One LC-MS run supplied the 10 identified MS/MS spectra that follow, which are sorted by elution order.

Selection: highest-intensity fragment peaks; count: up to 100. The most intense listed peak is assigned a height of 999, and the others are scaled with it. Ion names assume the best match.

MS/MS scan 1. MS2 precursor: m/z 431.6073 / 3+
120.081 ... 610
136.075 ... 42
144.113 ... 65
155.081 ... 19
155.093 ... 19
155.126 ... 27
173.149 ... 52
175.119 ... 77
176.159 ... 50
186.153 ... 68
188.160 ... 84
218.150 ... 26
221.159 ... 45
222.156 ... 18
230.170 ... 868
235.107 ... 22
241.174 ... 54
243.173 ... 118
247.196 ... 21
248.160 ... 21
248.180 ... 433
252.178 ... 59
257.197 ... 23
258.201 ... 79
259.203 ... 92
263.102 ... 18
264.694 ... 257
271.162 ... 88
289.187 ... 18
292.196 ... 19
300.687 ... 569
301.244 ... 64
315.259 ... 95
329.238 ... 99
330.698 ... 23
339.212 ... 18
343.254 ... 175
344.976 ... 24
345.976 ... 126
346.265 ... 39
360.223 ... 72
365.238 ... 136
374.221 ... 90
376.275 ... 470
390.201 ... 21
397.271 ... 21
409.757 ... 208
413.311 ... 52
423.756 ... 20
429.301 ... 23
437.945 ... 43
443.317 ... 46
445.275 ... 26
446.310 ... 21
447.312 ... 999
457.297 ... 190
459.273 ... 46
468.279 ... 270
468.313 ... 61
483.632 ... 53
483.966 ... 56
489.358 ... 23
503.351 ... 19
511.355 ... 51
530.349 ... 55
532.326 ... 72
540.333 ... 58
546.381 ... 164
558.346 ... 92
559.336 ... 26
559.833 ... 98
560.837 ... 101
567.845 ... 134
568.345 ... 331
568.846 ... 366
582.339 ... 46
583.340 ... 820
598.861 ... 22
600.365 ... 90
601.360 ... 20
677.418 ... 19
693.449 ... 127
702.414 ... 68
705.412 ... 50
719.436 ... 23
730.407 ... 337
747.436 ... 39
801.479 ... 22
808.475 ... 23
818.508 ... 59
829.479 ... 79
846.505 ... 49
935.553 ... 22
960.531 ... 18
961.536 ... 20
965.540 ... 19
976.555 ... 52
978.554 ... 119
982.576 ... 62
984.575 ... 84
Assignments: 376.28 y1 +K(tmt), 447.31 y2 +A, 546.38 y3 +V, 693.45 y4 +F, 808.48 y5 +D, 329.24 b1 +(tmt)-V, 243.17 b2^2 +R, 600.37 b3 +D, 300.69 b3^2, 747.44 b4 +F, 374.22 b4^2, 846.51 b5 +V, 423.76 b5^2, 459.27 b6^2 +A, 429.30 y2-H2O, 468.31 b2-NH3, 583.34 b3-NH3, 730.41 b4-NH3, 829.48 b5-NH3, 301.24 a1, 719.44 a4, 818.51 a5, 235.11 internal-DF-CO, 263.10 internal-DF, 120.08 imm. F, 230.17 whole tag
Proposed peptides:
* (tmt)-VRDFVAK(tmt): very strong, 99%
Mods: a TMT 6/10/11-plex tag on the N-terminus and a TMT 6/10/11-plex tag on K7
Chemical formula: C54[13C]8H103N13[15N]2O14
Order not fixed by the main ion series: none

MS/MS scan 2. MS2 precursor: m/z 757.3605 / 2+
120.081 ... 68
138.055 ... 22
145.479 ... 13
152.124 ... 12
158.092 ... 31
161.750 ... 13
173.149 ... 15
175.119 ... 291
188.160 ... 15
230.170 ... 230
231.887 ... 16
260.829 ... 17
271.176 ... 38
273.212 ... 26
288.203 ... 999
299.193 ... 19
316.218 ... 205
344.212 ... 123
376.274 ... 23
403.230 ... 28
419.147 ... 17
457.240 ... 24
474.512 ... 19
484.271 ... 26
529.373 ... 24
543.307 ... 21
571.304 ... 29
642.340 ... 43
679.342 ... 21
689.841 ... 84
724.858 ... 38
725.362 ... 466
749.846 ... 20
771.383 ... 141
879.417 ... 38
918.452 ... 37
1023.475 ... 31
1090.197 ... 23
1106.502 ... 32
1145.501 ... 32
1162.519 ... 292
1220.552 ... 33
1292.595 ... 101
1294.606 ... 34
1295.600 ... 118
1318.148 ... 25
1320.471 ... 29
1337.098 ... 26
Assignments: 175.12 y1 +R, 288.20 y2 +I, 403.23 y3 +D, 679.34 y5 +FE, 879.42 y7 +AE, 1023.48 y9 +GS, 344.21 b1 +(tmt)-N, 158.09 y1-NH3, 271.18 y2-NH3, 484.27 b3-CH4SO, 571.30 b4-CH4SO, 642.34 b5-CH4SO, 771.38 b6-CH4SO, 918.45 b7-CH4SO, 1162.52 b9-CH4SO, 316.22 a1, 725.36 precursor-CH4SO^2, 120.08 imm. F, 230.17 whole tag
Proposed peptides:
* (tmt)-NM(ox)GSAEFEDIR: very strong, 99%
Mods: a TMT 6/10/11-plex tag on the N-terminus and oxidation on M2
Chemical formula: C60[13C]4H101N16[15N]O23S
Order not fixed by the main ion series: G3-S4, A5-E6, F7-E8

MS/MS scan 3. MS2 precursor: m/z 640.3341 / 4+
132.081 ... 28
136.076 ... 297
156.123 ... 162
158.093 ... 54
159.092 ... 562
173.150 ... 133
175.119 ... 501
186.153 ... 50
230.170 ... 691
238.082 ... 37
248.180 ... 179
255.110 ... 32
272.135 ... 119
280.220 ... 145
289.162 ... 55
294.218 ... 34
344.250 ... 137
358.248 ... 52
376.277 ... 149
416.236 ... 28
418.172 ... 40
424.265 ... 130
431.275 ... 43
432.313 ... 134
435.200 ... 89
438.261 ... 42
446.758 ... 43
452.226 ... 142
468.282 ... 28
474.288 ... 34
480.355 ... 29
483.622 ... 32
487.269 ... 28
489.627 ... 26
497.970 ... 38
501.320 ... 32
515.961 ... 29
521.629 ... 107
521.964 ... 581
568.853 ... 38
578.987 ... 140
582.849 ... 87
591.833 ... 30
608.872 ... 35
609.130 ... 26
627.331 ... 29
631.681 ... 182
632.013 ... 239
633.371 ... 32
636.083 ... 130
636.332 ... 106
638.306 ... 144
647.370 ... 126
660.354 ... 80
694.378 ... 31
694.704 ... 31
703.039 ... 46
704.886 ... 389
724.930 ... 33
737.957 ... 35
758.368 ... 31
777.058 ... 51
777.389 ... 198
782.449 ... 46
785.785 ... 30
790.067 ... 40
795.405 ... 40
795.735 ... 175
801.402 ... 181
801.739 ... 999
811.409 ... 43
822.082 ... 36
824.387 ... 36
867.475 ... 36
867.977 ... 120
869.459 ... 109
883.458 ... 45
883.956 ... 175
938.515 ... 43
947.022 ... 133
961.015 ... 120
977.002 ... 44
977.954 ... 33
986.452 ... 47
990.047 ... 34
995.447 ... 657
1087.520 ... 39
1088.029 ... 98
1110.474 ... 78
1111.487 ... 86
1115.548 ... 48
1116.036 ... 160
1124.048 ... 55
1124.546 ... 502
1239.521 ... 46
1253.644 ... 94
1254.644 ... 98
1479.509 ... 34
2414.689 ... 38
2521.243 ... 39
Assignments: 175.12 y1 +R, 289.16 y2 +N, 452.23 y3 +Y, 638.31 y4 +W, 824.39 y5 +W, 995.45 y8 +GGG, 1110.47 y9 +D, 1239.52 y10 +E, 986.45 y14^2, 294.22 b1^2 +(tmt)-K(tmt), 358.25 b2^2 +Q, 438.26 b3^2 +C(cam), 724.93 b6^2 +SK(tmt)E, 483.62 b6^3, 782.45 b7^2 +D, 521.96 b7^3, 867.98 b10^2 +GGG, 578.99 b10^3, 961.02 b11^2 +W, 703.04 b12^3 +W, 795.41 b14^3 +YN, 158.09 y1-NH3, 272.14 y2-NH3, 435.20 y3-NH3, 636.08 precursor-NH3^4, 136.08 imm. Y, 159.09 imm. W, 230.17 whole tag, 636.33 precursor-NH3^4 13C, 1111.49 y9 13C
Proposed peptides:
* (tmt)-K(tmt)QC(cam)SK(tmt)EDGGGWWYNR: very strong, 99%
Mods: a TMT 6/10/11-plex tag on the N-terminus, a TMT 6/10/11-plex tag on K1, carbamidomethylation on C3 and a TMT 6/10/11-plex tag on K5
Chemical formula: C105[13C]12H175N28[15N]3O31S
Order not fixed by the main ion series: S4-K5

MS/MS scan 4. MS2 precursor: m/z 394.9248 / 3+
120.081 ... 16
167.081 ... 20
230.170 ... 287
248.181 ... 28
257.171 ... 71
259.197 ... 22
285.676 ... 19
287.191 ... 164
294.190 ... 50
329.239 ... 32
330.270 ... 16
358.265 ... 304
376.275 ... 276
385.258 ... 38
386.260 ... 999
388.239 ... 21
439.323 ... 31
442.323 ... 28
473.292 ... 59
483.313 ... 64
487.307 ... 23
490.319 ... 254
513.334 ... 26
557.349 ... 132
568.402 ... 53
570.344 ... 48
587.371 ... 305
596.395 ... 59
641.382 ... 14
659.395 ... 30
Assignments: 376.28 y1 +K(tmt), 490.32 y2 +N, 587.37 y3 +P, 294.19 y3^2, 287.19 b1 +(tmt)-G, 386.26 b2 +V, 483.31 b3 +P, 596.40 b4 +I, 473.29 y2-NH3, 570.34 y3-NH3, 285.68 y3-NH3^2, 259.20 a1, 358.27 a2, 568.40 a4, 230.17 whole tag
Proposed peptides:
* (tmt)-GVPIPNK(tmt): very strong, 99%
Mods: a TMT 6/10/11-plex tag on the N-terminus and a TMT 6/10/11-plex tag on K7
Chemical formula: C49[13C]8H97N11[15N]2O13
Order not fixed by the main ion series: none

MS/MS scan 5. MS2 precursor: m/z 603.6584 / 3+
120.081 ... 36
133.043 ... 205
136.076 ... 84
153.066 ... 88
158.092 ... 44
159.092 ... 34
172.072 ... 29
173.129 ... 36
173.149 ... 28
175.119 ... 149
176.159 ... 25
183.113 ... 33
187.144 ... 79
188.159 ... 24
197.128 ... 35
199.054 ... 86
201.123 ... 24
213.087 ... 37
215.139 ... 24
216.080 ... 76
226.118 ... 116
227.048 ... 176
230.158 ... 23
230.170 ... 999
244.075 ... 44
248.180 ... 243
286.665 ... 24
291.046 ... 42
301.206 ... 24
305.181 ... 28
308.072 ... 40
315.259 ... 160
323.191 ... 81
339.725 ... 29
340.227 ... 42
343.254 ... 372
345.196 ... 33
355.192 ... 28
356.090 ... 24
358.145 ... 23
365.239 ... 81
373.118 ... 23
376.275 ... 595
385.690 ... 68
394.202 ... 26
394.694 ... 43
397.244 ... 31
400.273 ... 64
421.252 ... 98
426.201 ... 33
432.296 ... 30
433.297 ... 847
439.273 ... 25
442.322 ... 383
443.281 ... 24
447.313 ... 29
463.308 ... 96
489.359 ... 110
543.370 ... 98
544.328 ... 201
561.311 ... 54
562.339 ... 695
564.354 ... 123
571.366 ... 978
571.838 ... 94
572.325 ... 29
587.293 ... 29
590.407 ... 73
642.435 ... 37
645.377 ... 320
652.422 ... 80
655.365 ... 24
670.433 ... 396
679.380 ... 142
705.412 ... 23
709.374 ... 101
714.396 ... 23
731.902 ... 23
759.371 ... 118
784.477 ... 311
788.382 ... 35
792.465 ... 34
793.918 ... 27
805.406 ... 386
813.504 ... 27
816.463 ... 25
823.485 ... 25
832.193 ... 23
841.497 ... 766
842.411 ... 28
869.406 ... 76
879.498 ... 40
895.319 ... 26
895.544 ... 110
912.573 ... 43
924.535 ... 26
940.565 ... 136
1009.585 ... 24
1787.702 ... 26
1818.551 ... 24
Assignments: 376.28 y1 +K(tmt), 433.30 y2 +G, 562.34 y3 +E, 709.37 y4 +M(ox), 355.19 y4^2, 869.41 y5 +C(cam), 343.25 b1 +(tmt)-I, 442.32 b2 +V, 571.37 b3 +E, 670.43 b4 +V, 784.48 b5 +N, 841.50 b6 +G, 940.57 b7 +V, 544.33 y3-H2O, 645.38 y4-CH4SO, 323.19 y4-CH4SO^2, 805.41 y5-CH4SO, 426.20 y5-H2O^2, 652.42 b4-H2O, 823.49 b6-H2O, 315.26 a1, 543.37 a3, 642.44 a4, 813.50 a6, 912.57 a7, 172.07 internal-NG, 308.07 internal-C(cam)M(ox), 133.04 imm. C(cam), 230.17 whole tag
Proposed peptides:
* (tmt)-IVEVNGVC(cam)M(ox)EGK(tmt): very strong, 99%
Mods: a TMT 6/10/11-plex tag on the N-terminus, carbamidomethylation on C8, oxidation on M9 and a TMT 6/10/11-plex tag on K12
Chemical formula: C71[13C]8H135N17[15N]2O24S2
Order not fixed by the main ion series: none

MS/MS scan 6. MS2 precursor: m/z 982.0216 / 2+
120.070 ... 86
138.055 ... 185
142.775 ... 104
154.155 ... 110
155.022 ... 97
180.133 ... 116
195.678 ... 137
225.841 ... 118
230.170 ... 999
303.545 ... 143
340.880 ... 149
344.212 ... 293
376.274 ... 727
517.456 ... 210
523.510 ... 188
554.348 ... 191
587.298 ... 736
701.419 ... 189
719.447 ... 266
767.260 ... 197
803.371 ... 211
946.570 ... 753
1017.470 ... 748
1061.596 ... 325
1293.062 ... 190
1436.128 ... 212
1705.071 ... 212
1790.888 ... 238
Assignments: 376.27 y1 +K(tmt), 719.45 y4 +TLE, 946.57 y7 +GGI, 1061.60 y8 +D, 344.21 b1 +(tmt)-N, 587.30 b3 +QD, 803.37 b5 +SE, 1017.47 b7 +VD, 230.17 whole tag
Proposed peptides:
* (tmt)-NQDSEVDGGITLEK(tmt): very strong, 99%
Mods: a TMT 6/10/11-plex tag on the N-terminus and a TMT 6/10/11-plex tag on K14
Chemical formula: C77[13C]8H141N19[15N]2O31
Order not fixed by the main ion series: Q2-D3, S4-E5, G8-I10, T11-E13

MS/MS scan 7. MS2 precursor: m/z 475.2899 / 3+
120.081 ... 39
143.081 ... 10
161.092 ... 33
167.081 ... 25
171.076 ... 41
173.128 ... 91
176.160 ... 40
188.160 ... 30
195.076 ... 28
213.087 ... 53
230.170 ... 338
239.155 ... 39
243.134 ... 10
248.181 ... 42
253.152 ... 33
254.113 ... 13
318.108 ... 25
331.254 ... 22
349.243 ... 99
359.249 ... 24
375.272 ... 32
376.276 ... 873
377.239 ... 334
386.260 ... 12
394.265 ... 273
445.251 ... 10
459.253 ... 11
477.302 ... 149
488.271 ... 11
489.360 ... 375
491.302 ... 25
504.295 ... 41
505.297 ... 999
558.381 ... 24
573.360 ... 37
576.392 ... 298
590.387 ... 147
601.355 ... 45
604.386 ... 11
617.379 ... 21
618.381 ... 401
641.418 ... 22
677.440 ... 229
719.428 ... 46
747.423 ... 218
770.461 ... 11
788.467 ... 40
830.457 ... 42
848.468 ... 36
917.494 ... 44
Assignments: 376.28 y1 +K(tmt), 489.36 y2 +L, 576.39 y3 +S, 677.44 y4 +T, 377.24 b1 +(tmt)-F, 505.30 b2 +Q, 618.38 b3 +L, 747.42 b4 +E, 848.47 b5 +T, 359.25 y1-NH3, 558.38 y3-H2O, 788.47 y5-H2O, 488.27 b2-NH3, 601.36 b3-NH3, 830.46 b5-H2O, 917.49 b6-H2O, 349.24 a1, 477.30 a2, 590.39 a3, 719.43 a4, 243.13 internal-LE, 120.08 imm. F, 230.17 whole tag
Proposed peptides:
* (tmt)-FQLETSLK(tmt): very strong, 99%
Mods: a TMT 6/10/11-plex tag on the N-terminus and a TMT 6/10/11-plex tag on K8
Chemical formula: C60[13C]8H112N12[15N]2O18
Order not fixed by the main ion series: none

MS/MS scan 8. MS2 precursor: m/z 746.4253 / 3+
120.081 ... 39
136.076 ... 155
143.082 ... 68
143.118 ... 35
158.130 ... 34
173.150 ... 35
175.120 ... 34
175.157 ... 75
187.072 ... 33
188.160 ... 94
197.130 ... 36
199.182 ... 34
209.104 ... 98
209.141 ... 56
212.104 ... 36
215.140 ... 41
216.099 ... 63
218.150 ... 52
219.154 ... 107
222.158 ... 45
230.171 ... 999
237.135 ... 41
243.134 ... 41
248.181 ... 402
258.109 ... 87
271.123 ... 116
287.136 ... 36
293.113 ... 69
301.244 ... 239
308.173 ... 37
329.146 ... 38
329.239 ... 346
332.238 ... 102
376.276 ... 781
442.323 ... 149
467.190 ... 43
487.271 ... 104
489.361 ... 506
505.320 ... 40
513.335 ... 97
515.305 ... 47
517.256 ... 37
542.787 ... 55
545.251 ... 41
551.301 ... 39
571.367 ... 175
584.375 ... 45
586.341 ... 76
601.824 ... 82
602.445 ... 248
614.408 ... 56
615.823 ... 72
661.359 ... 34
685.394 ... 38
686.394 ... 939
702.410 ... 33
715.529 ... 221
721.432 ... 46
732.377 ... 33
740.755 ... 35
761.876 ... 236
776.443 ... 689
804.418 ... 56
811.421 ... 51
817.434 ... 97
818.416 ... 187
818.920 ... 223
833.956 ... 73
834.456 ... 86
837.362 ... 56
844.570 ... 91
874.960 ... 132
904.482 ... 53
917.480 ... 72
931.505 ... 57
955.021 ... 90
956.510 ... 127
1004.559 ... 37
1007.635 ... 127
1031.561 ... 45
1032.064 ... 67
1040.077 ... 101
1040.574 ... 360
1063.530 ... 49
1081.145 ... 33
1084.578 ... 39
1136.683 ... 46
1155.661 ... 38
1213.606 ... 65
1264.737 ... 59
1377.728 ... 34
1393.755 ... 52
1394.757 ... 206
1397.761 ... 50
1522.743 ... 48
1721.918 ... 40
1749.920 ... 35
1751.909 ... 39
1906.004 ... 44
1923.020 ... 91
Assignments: 376.28 y1 +K(tmt), 489.36 y2 +I, 602.45 y3 +I, 715.53 y4 +L, 844.57 y5 +E, 1007.64 y6 +Y, 1136.68 y7 +E, 1264.74 y8 +Q, 776.44 y10^2 +MR, 833.96 y11^2 +D, 955.02 y13^2 +LE, 329.24 b1 +(tmt)-V, 442.32 b2 +L, 571.37 b3 +E, 686.39 b4 +D, 817.43 b5 +M, 487.27 b6^2 +R, 551.30 b7^2 +Q, 615.82 b8^2 +E, 1522.74 b10 +YE, 761.88 b10^2, 818.42 b11^2 +L, 874.96 b12^2 +I, 931.51 b13^2 +I, 702.41 y9-NH3^2, 956.51 b6-NH3, 542.79 b7-NH3^2, 1213.61 b8-NH3, 301.24 a1, 740.76 precursor-NH3^3, 215.14 internal-LE-CO, 243.13 internal-LE, 258.11 internal-QE, 293.11 internal-EY, 545.25 internal-MRQE, 136.08 imm. Y, 230.17 whole tag, 818.92 b11^2 13C, 834.46 y11^2 13C
Proposed peptides:
* (tmt)-VLEDMRQEYELIIK(tmt): very strong, 99%
Mods: a TMT 6/10/11-plex tag on the N-terminus and a TMT 6/10/11-plex tag on K14
Chemical formula: C95[13C]8H171N21[15N]2O29S
Order not fixed by the main ion series: none

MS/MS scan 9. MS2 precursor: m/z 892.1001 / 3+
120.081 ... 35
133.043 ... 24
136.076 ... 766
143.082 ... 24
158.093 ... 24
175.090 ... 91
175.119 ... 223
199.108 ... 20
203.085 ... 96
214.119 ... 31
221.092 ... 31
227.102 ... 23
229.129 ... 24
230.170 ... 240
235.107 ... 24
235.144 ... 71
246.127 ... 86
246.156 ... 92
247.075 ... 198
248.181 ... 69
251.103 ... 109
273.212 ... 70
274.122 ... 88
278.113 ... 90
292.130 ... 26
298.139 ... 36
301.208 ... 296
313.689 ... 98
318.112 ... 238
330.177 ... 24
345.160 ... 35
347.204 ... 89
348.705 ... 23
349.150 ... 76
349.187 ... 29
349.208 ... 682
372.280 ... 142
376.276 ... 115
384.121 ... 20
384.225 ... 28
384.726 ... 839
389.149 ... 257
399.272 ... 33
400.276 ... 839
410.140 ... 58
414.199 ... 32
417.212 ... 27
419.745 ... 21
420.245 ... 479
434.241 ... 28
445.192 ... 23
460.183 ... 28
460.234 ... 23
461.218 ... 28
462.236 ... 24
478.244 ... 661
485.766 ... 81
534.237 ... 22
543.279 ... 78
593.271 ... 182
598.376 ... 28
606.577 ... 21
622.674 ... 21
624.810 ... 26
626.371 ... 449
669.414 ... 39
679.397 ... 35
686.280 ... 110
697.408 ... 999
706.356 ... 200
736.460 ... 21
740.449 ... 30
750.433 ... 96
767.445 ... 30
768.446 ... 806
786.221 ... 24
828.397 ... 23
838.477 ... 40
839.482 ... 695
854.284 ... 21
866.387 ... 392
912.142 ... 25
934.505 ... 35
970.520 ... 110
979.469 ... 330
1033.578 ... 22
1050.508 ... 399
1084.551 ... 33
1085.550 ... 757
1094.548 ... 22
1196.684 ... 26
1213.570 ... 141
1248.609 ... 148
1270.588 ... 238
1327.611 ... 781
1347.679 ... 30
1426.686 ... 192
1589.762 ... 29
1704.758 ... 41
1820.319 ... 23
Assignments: 175.12 y1 +R, 246.16 y2 +A, 347.20 y3 +T, 478.24 y4 +M, 593.27 y5 +D, 706.36 y6 +L, 866.39 y7 +C(cam), 979.47 y8 +L, 1050.51 y9 +A, 1213.57 y10 +Y, 1270.59 y11 +G, 1327.61 y12 +G, 1426.69 y13 +V, 1704.76 y15 +DY, 301.21 b1 +(tmt)-A, 400.28 b2 +V, 626.37 b4 +PE, 697.41 b5 +A, 768.45 b6 +A, 839.48 b7 +A, 970.52 b8 +M, 1085.55 b9 +D, 1248.61 b10 +Y, 1347.68 b11 +V, 158.09 y1-NH3, 229.13 y2-NH3, 330.18 y3-NH3, 460.23 y4-H2O, 461.22 y4-NH3, 679.40 b5-H2O, 750.43 b6-H2O, 273.21 a1, 372.28 a2, 598.38 a4, 669.41 a5, 740.45 a6, 143.08 internal-AA, 175.09 internal-AM-CO, 199.11 internal-PE-CO, 203.09 internal-AM, 214.12 internal-AAA, 221.09 internal-GY, 227.10 internal-PE, 235.11 internal-YA, 246.13 internal-LC(cam)-CO, 247.08 internal-MD, 274.12 internal-LC(cam), 278.11 internal-GGY, 292.13 internal-GYA, 298.14 internal-PEA, 318.11 internal-AMD, 345.16 internal-ALC(cam), 349.15 internal-GGYA, 389.15 internal-C(cam)LD, 410.14 internal-MDY, 133.04 imm. C(cam), 136.08 imm. Y, 230.17 whole tag
Proposed peptides:
* (tmt)-AVPEAAAMDYVGGYALC(cam)LDMTAR: very strong, 99%
Mods: a TMT 6/10/11-plex tag on the N-terminus and carbamidomethylation on C17
Chemical formula: C113[13C]4H185N28[15N]O36S3
Order not fixed by the main ion series: P3-E4

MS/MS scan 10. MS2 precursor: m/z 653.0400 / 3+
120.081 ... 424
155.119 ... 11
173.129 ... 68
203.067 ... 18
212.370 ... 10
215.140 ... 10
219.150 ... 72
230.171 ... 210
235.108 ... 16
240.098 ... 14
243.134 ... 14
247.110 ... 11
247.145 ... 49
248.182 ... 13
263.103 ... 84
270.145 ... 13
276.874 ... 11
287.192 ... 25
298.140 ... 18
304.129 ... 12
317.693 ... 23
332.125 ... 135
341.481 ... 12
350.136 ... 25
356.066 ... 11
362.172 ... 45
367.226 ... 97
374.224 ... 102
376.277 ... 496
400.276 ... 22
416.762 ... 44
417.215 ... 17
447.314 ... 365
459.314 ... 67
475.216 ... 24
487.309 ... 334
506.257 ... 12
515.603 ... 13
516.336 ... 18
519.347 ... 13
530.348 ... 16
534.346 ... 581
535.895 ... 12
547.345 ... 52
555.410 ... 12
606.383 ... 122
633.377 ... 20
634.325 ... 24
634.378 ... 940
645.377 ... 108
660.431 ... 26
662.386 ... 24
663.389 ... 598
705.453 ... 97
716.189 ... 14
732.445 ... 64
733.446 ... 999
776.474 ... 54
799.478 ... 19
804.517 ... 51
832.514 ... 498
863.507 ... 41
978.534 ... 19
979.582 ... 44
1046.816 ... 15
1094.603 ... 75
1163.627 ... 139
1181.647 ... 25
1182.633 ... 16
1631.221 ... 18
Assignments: 376.28 y1 +K(tmt), 447.31 y2 +A, 534.35 y3 +S, 663.39 y4 +E, 776.47 y5 +I, 863.51 y6 +S, 978.53 y7 +D, 287.19 b1 +(tmt)-G, 374.22 b2 +S, 487.31 b3 +I, 634.38 b4 +F, 733.45 b5 +V, 832.51 b6 +V, 979.58 b7 +F, 1094.60 b8 +D, 1181.65 b9 +S, 516.34 y3-H2O, 645.38 y4-H2O, 1163.63 b9-H2O, 459.31 a3, 606.38 a4, 705.45 a5, 804.52 a6, 203.07 internal-DS, 215.14 internal-IE-CO, 219.15 internal-FV-CO, 235.11 internal-FD-CO, 243.13 internal-IE, 247.15 internal-FV, 263.10 internal-FD, 332.13 internal-FDS-H2O, 350.14 internal-FDS, 362.17 internal-VFD, 120.08 imm. F, 230.17 whole tag
Proposed peptides:
* (tmt)-GSIFVVFDSIESAK(tmt): very strong, 99%
Mods: a TMT 6/10/11-plex tag on the N-terminus and a TMT 6/10/11-plex tag on K14
Chemical formula: C85[13C]8H147N17[15N]2O26
Order not fixed by the main ion series: none

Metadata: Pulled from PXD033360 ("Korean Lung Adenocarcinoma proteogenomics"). Sample species: Homo sapiens. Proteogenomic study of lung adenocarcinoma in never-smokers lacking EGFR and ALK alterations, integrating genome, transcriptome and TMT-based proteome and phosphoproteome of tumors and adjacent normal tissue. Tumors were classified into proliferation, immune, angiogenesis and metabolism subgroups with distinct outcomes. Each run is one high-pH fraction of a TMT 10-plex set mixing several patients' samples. Sample details: material: lung tissue; clinical group: never-smoker lung adenocarcinoma without EGFR or ALK alteration; extract: tryptic peptides, high-pH reversed-phase fraction, global proteome; fraction: 16. The protease here was trypsin. Fragmentation: HCD; instrument: Q Exactive.